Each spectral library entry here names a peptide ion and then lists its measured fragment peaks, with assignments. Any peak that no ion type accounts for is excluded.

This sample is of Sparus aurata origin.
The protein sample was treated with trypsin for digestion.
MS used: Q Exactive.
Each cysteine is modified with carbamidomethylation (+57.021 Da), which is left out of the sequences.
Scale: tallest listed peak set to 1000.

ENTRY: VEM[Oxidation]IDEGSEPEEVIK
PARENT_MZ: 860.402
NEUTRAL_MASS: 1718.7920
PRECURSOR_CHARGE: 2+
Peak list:
1) 129.101/149 y1-H2O
2) 130.086/112 y1-NH3
3) 147.112/264 y1
4) 185.164/74 int. VI-CO
5) 201.122/226 a2
6) 213.158/66 int. VI
7) 227.101/133 int. EP
8) 229.117/573 b2
9) 233.130/420 int. M[Oxidation]I-CO
10) 259.073/182 int. EM[Oxidation]-H2O
11) 260.195/183 y2
12) 261.125/202 int. M[Oxidation]I
13) 277.084/239 int. EM[Oxidation]
14) 312.153/133 b3-CH4SO
15) 356.142/258 int. EPE
16) 358.139/139 b3-H2O
17) 358.158/54 int. IDE
18) 359.262/135 y3
19) 372.156/67 int. EM[Oxidation]I-H2O
20) 376.151/1000 b3
21) 390.166/73 int. EM[Oxidation]I
22) 455.210/311 int. PEEV
23) 461.239/81 a4
24) 488.304/149 y4
25) 489.233/63 b4
26) 505.193/84 int. EM[Oxidation]ID
27) 568.294/92 int. PEEVI
28) 604.260/104 b5
29) 714.398/803 y6
30) 825.427/82 y7-H2O
31) 828.399/63 precursor-CH4SO++
32) 843.441/144 y7
33) 930.472/185 y8
34) 969.474/50 y9-H2O
35) 987.493/598 y9
36) 1098.526/119 y10-H2O
37) 1116.534/327 y10
38) 1213.540/61 y11-H2O
39) 1231.561/779 y11
40) 1344.645/308 y12
P(correct): 99%

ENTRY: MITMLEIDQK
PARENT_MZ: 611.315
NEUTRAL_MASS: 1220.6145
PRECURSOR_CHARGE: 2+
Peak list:
1) 86.097/1000 imm(L/I)
2) 101.071/134 imm(Q)
3) 102.055/117 imm(E)
4) 104.053/242 imm(M)
5) 129.102/340 y1-H2O
6) 130.086/120 y1-NH3
7) 147.112/183 y1
8) 187.143/112 int. IT-CO
9) 197.128/90 int. IT-H2O
10) 205.100/69 int. TM-CO
11) 215.138/86 int. IT
12) 217.136/708 a2
13) 233.094/77 int. TM
14) 243.133/94 int. LE
15) 244.091/42 int. DQ
16) 245.131/155 b2
17) 257.159/69 y2-H2O
18) 258.143/114 y2-NH3
19) 275.170/107 y2
20) 328.166/47 b3-H2O
21) 346.178/121 b3
22) 390.196/88 y3
23) 475.220/61 int. TMLE
24) 503.280/78 y4
25) 632.322/77 y5
26) 745.406/106 y6
27) 876.445/69 y7
28) 977.492/176 y8
P(correct): 99%

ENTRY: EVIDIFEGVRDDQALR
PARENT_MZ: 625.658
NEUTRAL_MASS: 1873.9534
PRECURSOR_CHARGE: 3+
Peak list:
1) 158.092/27 y1-NH3
2) 175.118/200 y1
3) 201.122/1000 a2
4) 211.107/98 b2-H2O
5) 229.117/533 b2
6) 233.163/31 int. IF-CO
7) 261.157/28 int. IF
8) 277.117/27 int. FE
9) 324.190/74 b3-H2O
10) 342.199/49 b3
11) 439.217/112 b4-H2O
12) 487.296/207 y4
13) 515.273/236 y9++
14) 579.794/167 y10++
15) 602.323/83 y5
16) 644.817/31 y11-NH3++
17) 653.328/695 y11++
18) 709.870/579 y12++
19) 717.348/49 y6
20) 758.381/26 y13-H2O++
21) 767.382/950 y13++
22) 815.412/28 y14-NH3++
23) 823.925/656 y14++
24) 856.426/40 y7-NH3
25) 1012.511/68 y9-NH3
26) 1141.554/33 y10-NH3
27) 1288.621/35 y11-NH3
P(correct): 99%

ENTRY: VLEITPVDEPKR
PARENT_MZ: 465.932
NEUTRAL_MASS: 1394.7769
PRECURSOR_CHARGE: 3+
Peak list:
1) 102.055/333 imm(E)
2) 175.118/549 y1
3) 185.164/1000 a2
4) 213.159/346 b2
5) 400.265/202 y3
6) 420.730/993 y7++
7) 471.254/372 y8++
8) 529.306/275 y4
9) 644.333/377 y5
10) 743.401/207 y6
11) 840.453/893 y7
12) 941.500/220 y8
P(correct): 99%

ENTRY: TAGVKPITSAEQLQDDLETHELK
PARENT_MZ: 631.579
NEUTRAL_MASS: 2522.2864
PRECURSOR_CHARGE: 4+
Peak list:
1) 228.133/292 int. AGV
2) 230.112/389 b3
3) 260.196/489 y2
4) 301.185/307 a4
5) 329.180/253 b4
6) 526.297/290 y4
7) 605.294/279 y10-H2O++
8) 605.784/374 y10-NH3++
9) 627.343/550 y5
10) 667.410/358 b7
11) 670.834/319 y11++
12) 726.355/357 y12-NH3++
13) 756.381/477 y6
14) 869.470/340 y7
15) 984.494/327 y8
16) 1099.521/1000 y9
17) 1210.559/410 y10-NH3
18) 1227.580/428 y10
19) 1340.671/264 y11
P(correct): 99%

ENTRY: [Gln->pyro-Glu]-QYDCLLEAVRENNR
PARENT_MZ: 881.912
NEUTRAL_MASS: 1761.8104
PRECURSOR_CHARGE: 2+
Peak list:
1) 133.042/129 imm(C(cam))
2) 136.075/181 imm(Y)
3) 175.118/245 y1
4) 272.133/48 y2-NH3
5) 275.100/62 b2
6) 390.127/120 b3
7) 403.201/161 y3
8) 429.728/290 y7++
9) 522.162/84 a4
10) 532.242/98 y4
11) 550.156/231 b4
12) 607.333/47 y10++
13) 663.240/171 b5
14) 671.317/158 y5-NH3
15) 678.835/99 y11-NH3++
16) 687.346/1000 y11++
17) 744.860/58 y12++
18) 770.383/104 y6-NH3
19) 776.321/66 b6
20) 841.421/220 y7-NH3
21) 872.900/114 precursor-H2O++
22) 873.395/400 precursor-NH3++
23) 970.462/297 y8-NH3
24) 1083.544/188 y9-NH3
25) 1196.629/61 y10-NH3
26) 1360.611/54 b11
27) 1588.700/69 b13
28) 1589.697/83 b13 isotope
P(correct): 99%